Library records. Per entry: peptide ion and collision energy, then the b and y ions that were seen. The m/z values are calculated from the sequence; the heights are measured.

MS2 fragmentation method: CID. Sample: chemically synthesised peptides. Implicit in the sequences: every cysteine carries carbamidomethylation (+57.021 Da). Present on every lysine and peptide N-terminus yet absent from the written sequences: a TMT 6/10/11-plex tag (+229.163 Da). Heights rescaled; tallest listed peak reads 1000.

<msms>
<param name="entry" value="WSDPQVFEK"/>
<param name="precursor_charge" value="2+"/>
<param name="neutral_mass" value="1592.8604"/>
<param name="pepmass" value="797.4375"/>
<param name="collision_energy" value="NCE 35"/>
<masses>376.276 416.250 503.282 505.318 546.300 618.308 652.387 751.455 843.420 942.488 976.567 1089.557 1091.593 1178.625 1218.599</masses>
<heights>70 50 30 40 20 1000 90 30 20 50 950 20 40 70 50</heights>
<assignment>"y(1)" "b(1)" "b(2)" "y(2)" "y(7)²⁺" "b(3)" "y(3)" "y(4)" "b(5)" "b(6)" "y(6)" "b(7)" "y(7)" "y(8)" "b(8)"</assignment>
</msms>

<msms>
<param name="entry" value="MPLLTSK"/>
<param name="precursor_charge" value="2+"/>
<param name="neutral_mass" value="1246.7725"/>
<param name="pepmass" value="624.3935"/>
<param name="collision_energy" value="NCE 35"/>
<masses>361.211 376.276 444.292 458.263 463.308 564.355 571.348 677.440 684.432 785.479 790.524 872.511 887.576</masses>
<heights>460 60 30 20 100 190 70 120 90 40 30 20 1000</heights>
<assignment>"b(1)" "y(1)" "y(6)²⁺" "b(2)" "y(2)" "y(3)" "b(3)" "y(4)" "b(4)" "b(5)" "y(5)" "b(6)" "y(6)"</assignment>
</msms>

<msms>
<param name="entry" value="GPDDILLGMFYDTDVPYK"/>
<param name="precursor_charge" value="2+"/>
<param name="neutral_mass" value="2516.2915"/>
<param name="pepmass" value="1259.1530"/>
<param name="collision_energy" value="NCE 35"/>
<masses>376.276 499.271 539.339 614.298 636.392 688.850 727.382 735.460 754.371 782.881 839.423 840.466 850.487 895.965 951.535 952.508 953.551 1010.021 1010.572 1066.562 1067.534 1116.061 1141.612 1229.625 1288.681 1376.694 1451.744 1507.734 1564.755 1566.771 1667.819 1677.840 1782.846 1790.924 1881.914 1904.008</masses>
<heights>300 275 125 650 975 25 175 775 25 25 100 350 150 125 375 250 375 225 425 125 125 1000 325 525 175 200 250 150 350 425 50 125 425 75 300 125</heights>
<assignment>"y(1)" "b(3)" "y(2)" "b(4)" "y(3)" "y(9)²⁺" "b(5)" "y(4)" "y(10)²⁺" "y(11)²⁺" "y(12)²⁺" "b(6)" "y(5)" "y(13)²⁺" "y(6)" "y(14)²⁺" "b(7)" "y(15)²⁺" "b(8)" "y(7)" "y(16)²⁺" "y(17)²⁺" "b(9)" "y(8)" "b(10)" "y(9)" "b(11)" "y(10)" "y(11)" "b(12)" "b(13)" "y(12)" "b(14)" "y(13)" "b(15)" "y(14)"</assignment>
</msms>

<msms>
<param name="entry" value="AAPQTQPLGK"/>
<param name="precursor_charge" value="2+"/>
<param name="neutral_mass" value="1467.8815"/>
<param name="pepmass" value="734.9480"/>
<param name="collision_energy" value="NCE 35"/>
<masses>301.207 372.244 376.276 433.297 469.297 546.381 549.329 584.848 597.356 643.434 698.403 771.493 826.462 872.540 923.515 1000.599 1036.599 1093.620 1097.652 1168.689</masses>
<heights>310 450 70 210 10 40 60 40 110 1000 100 60 430 170 10 30 90 40 800 140</heights>
<assignment>"b(1)" "b(2)" "y(1)" "y(2)" "b(3)" "y(3)" "y(8)²⁺" "y(9)²⁺" "b(4)" "y(4)" "b(5)" "y(5)" "b(6)" "y(6)" "b(7)" "y(7)" "b(8)" "b(9)" "y(8)" "y(9)"</assignment>
</msms>

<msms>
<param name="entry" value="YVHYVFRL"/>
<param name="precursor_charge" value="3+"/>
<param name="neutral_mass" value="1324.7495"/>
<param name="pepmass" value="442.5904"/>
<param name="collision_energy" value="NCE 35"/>
<masses>288.203 315.184 349.205 393.234 396.716 417.735 435.271 446.250 492.302 519.784 534.340 629.361 697.403</masses>
<heights>15 956 88 118 397 132 412 15 1000 15 882 588 882</heights>
<assignment>"y(2)" "b(3)²⁺" "y(5)²⁺" "b(1)" "b(4)²⁺" "y(6)²⁺" "y(3)" "b(5)²⁺" "b(2)" "b(6)²⁺" "y(4)" "b(3)" "y(5)"</assignment>
</msms>